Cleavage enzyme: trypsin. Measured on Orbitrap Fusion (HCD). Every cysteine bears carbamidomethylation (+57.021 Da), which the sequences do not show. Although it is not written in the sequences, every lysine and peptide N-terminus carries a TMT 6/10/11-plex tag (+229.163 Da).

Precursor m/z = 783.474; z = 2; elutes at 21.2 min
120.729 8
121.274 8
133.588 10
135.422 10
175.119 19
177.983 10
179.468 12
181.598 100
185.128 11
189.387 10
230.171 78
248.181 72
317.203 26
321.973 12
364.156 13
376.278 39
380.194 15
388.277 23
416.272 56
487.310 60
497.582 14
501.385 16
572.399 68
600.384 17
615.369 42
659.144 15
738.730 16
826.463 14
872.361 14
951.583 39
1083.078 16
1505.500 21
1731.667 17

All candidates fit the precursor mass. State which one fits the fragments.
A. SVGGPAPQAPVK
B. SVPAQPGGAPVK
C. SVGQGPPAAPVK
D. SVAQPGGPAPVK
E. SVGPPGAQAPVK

D: SVAQPGGPAPVK. Looking at matched b and y ions, we get 4 for A, 4 for B, 4 for C, 8 for D and 4 for E.

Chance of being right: 0.99
Ions assigned:
376.278 → y1+
572.399 → y3+
951.583 → y8+
317.203 → b1+
416.272 → b2+
487.310 → b3+
615.369 → b4+
826.463 → b7+
388.277 → a2+
380.194 → internal PGGPA
230.171 → whole tag